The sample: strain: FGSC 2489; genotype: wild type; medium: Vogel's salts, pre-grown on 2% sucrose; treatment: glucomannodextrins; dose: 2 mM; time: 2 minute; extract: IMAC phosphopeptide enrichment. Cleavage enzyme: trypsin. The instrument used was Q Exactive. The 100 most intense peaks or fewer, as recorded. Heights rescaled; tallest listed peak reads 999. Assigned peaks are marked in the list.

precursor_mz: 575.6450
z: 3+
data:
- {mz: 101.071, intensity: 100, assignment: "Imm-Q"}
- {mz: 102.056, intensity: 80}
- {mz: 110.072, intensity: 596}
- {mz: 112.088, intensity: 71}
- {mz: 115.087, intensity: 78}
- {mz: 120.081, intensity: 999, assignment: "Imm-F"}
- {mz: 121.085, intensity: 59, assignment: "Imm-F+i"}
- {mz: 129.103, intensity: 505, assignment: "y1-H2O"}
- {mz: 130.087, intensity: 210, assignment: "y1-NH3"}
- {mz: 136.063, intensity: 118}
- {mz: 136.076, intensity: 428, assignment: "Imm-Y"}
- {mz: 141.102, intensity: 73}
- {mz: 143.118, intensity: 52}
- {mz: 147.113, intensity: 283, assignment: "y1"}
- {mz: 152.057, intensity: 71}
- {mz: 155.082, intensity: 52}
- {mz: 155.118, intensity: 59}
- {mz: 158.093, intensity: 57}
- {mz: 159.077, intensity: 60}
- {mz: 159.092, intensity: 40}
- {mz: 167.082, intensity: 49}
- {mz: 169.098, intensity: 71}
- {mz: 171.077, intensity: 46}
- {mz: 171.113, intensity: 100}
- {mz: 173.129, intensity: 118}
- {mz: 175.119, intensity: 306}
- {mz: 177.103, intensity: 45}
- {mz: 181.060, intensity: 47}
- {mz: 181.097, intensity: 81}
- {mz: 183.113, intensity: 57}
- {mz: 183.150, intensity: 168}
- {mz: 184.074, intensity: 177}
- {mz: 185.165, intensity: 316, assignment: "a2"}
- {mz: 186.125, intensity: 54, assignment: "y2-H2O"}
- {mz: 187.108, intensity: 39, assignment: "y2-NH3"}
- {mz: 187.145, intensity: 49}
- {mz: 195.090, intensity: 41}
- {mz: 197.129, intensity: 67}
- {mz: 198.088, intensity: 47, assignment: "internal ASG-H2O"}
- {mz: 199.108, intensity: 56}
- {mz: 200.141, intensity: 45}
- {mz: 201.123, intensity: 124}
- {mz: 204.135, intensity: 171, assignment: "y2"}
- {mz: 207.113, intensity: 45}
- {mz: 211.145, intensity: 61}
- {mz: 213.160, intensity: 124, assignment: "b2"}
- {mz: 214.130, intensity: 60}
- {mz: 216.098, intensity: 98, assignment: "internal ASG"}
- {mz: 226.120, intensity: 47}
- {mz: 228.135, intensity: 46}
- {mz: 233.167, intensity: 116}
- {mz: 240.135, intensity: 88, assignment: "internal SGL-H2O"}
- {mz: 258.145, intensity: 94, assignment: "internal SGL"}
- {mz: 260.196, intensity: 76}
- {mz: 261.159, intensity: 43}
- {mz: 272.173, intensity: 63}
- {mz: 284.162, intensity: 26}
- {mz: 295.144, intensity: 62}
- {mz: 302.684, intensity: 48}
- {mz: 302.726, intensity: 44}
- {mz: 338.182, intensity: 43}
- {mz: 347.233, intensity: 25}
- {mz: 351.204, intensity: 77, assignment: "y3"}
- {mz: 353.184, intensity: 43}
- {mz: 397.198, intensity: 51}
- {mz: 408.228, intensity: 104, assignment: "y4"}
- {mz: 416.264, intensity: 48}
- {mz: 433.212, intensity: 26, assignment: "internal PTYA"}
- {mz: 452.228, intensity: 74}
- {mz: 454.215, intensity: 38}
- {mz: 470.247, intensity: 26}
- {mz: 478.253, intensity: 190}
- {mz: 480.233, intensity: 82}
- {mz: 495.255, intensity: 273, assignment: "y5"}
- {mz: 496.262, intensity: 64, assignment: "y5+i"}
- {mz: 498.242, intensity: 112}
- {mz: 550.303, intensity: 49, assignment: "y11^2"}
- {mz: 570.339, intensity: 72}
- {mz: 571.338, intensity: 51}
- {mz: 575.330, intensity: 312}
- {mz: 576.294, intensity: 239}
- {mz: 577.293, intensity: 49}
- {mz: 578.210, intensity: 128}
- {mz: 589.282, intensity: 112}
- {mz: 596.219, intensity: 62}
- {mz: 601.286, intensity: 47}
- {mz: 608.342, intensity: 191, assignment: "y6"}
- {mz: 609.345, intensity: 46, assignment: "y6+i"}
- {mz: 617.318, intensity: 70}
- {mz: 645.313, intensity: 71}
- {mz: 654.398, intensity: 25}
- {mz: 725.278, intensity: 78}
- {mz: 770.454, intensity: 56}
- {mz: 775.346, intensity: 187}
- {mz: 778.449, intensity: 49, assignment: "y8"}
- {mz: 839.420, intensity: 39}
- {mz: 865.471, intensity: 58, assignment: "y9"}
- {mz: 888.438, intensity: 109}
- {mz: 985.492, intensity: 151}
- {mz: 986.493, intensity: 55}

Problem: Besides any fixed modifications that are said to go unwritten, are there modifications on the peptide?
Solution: The answer is no.

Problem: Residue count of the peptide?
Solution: It has 17 residues.

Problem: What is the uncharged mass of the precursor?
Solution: Applying (m/z − 1.00728) × 3 yields 1723.913 Da.

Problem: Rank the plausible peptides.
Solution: LVSQPTYASGLISGFGK
Est. probability: 99%

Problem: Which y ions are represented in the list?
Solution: y1, y2, y3, y4, y5, y6, y8, y9 and y11.

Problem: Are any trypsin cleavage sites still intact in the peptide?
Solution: None were missed.

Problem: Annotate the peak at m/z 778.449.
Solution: m/z 778.449 is assigned as y8, that is, the last 8 residues (GLISGFGK), charge 1+.

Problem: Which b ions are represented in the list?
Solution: b2.